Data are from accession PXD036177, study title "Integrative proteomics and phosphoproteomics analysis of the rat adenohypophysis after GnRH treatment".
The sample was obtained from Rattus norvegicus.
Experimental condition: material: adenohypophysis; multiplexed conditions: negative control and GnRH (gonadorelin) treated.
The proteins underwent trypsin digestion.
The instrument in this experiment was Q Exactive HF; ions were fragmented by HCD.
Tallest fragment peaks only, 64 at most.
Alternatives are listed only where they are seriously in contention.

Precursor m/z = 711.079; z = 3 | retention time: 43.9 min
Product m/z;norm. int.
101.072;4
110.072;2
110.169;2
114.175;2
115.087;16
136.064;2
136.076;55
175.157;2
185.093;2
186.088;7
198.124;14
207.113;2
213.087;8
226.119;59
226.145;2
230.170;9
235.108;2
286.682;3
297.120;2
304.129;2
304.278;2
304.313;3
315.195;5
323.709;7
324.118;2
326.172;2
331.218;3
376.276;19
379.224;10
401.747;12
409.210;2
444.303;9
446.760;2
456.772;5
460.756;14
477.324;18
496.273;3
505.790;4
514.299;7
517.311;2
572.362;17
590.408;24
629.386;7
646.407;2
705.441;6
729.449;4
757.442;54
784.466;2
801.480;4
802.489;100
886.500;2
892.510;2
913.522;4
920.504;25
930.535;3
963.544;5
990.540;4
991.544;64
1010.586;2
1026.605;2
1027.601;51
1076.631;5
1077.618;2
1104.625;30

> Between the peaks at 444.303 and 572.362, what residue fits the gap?
With a residue mass of 128.059, glutamine (Q) matches the gap of 128.059.

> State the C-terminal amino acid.
Lysine [K].

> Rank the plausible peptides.
1) [TMT6plex]-TIQGQYAIPQPDLTK[TMT6plex] (confidence 99%)

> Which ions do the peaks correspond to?
101.072 -> imm. Q, 136.076 -> imm. Y, 185.093 -> int. PD-CO, 186.088 -> int. QG, 198.124 -> int. PQ-CO, 207.113 -> int. YA-CO, 213.087 -> int. PD, 226.119 -> int. PQ, 230.170 -> tag ion, 235.108 -> int. YA, 326.172 -> int. PDL, 331.218 -> b1, 376.276 -> y1, 401.747 -> y5^2, 444.303 -> b2, 456.772 -> y6-H2O^2, 477.324 -> y2, 505.790 -> y7-NH3^2, 514.299 -> y7^2, 572.362 -> b3, 590.408 -> y3, 629.386 -> b4, 705.441 -> y4, 729.449 -> a5, 757.442 -> b5, 802.489 -> y5, 892.510 -> a6, 913.522 -> y6-NH3, 920.504 -> b6, 963.544 -> a7, 991.544 -> b7, 1027.601 -> y7, 1076.631 -> a8, 1104.625 -> b8

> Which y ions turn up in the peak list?
y1, y2, y3, y4, y5 and y7.

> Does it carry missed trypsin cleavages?
It has none.

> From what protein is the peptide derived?
Poly(rC) binding protein 2 (Pcbp2, A0A8I6AP00), residues 227 to 241; number of other genes with the same peptide: 1.

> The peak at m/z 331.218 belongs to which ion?
The m/z 331.218 peak is b1, meaning the first residue (T), charge 1+.